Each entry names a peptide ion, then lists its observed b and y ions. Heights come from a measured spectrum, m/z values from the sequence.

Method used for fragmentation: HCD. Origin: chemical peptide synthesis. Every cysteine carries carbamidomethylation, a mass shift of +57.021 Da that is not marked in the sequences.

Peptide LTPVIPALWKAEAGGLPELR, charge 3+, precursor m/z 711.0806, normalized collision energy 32
175.12 7 y1
215.14 18 b2
257.65 1 y4²⁺
288.20 8 y2
417.25 4 y3
471.26 2 y9²⁺
514.30 13 y4
524.34 2 b5
570.82 4 y11²⁺
663.86 6 y12²⁺
684.40 4 y6
720.40 6 y13²⁺
741.43 13 y7
755.92 3 y14²⁺
804.45 100 y15²⁺
812.46 10 y8
860.99 27 y16²⁺
910.53 7 y17²⁺
941.51 12 y9
959.05 22 y18²⁺
1012.54 15 y10
1140.64 6 y11
1326.72 4 y12
1607.89 4 y15

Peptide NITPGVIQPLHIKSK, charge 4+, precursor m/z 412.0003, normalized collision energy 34
147.11 44 y1
159.11 5 y4³⁺
228.13 55 b2
234.14 43 y2
274.84 5 y7³⁺
306.70 26 y5²⁺
329.18 47 b3
362.24 27 y3
363.24 15 y6²⁺
411.76 100 y7²⁺
439.61 11 y12³⁺
475.32 37 y4
483.26 19 b5
582.32 16 b6
612.38 57 y5
725.47 15 y6
822.52 59 y7

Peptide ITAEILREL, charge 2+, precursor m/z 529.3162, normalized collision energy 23
132.10 3 y1
215.14 55 b2
261.14 3 y2
286.18 2 b3
322.21 1 y5²⁺
386.73 1 y6²⁺
399.25 2 b7²⁺
415.22 18 b4
417.25 15 y3
422.25 6 y7²⁺
463.77 10 b8²⁺
472.77 9 y8²⁺
528.30 10 b5
530.33 33 y4
641.39 3 b6
643.41 27 y5
772.46 26 y6
797.49 6 b7
843.49 100 y7
926.53 7 b8
944.54 32 y8

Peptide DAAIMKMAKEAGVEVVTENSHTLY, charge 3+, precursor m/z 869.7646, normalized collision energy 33
182.08 9 y1
187.07 48 b2
258.11 100 b3
295.17 3 y2
371.19 34 b4
502.23 7 b5
532.26 1 y9²⁺
533.27 9 y4
545.28 3 b10²⁺
580.79 2 b11²⁺
620.30 3 y5
630.33 6 b6
723.36 9 b14²⁺
724.36 4 y13²⁺
734.35 4 y6
761.37 8 b7
772.89 6 b15²⁺
822.43 2 b16²⁺
832.41 9 b8
863.39 5 y7
960.50 2 b9
964.44 13 y8
1063.51 9 y9
1089.54 2 b10
1162.57 5 y10
1175.59 3 y21²⁺
1291.62 3 y11

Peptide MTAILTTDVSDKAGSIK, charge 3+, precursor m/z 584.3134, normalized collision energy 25
147.11 2 y1
233.10 21 b2
302.19 1 y6²⁺
304.13 9 b3
417.22 7 b4
452.76 3 y9²⁺
510.27 1 y10²⁺
530.30 1 b5
560.80 7 y11²⁺
603.38 1 y6
611.32 31 y12²⁺
667.86 63 y13²⁺
724.40 34 y14²⁺
759.92 100 y15²⁺
805.44 3 y8
810.45 54 y16²⁺
847.42 1 b8
904.51 1 y9
1019.54 2 y10
1120.58 2 y11
1221.63 2 y12